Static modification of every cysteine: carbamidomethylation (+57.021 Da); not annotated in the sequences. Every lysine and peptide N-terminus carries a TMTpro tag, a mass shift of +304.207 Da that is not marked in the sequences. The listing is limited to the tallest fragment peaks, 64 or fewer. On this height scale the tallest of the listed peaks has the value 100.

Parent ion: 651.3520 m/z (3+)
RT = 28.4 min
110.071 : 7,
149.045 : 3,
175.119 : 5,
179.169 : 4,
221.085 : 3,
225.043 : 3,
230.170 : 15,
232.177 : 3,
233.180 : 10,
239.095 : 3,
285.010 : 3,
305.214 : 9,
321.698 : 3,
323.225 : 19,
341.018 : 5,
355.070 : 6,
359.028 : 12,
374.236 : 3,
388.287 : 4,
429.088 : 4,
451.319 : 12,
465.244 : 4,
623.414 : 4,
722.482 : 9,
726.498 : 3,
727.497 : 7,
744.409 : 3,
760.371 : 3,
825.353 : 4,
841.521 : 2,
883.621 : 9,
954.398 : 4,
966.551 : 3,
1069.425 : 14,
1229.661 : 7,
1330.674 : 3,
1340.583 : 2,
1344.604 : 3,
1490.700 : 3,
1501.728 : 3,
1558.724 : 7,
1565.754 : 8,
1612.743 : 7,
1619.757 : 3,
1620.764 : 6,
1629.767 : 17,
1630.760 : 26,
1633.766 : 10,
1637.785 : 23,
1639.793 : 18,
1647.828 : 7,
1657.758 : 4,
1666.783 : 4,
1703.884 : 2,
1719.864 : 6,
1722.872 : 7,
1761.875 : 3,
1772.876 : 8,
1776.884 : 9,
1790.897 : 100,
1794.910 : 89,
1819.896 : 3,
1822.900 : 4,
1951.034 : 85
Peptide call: CCAEEDKK, 0.90
PTMs: only the fixed ones | Elemental formula: C63[13C]21H141N15[15N]6O26S2 | Monoisotopic mass: 1951.0325 Da | Share of listed intensity explained: 9% | Bond coverage: 5 of 7 | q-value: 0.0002 | Source protein: PHD finger protein 3 (Phf3, D3ZKI5) | Location: 748-755 | Organism: Rattus norvegicus | Measured neutral mass: 1951.034 Da | Order not shown by the fragments: C2-E4
Fragment ions: b6 = 1069.425; y1 = 451.319; intact tag = 305.214; y2 = 883.621; b1 = 465.244; b4 = 825.353; b5 = 954.398; b7 = 1501.728; y7++ = 744.409

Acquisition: The biological source of the sample is Rattus norvegicus. Recorded for this sample: material: hippocampus; time: aged (70 weeks old at start); tmt mix: ethanol gavage and water gavage rats; fraction: 22. Digestion protease: trypsin. Spectrometer: Q Exactive HF.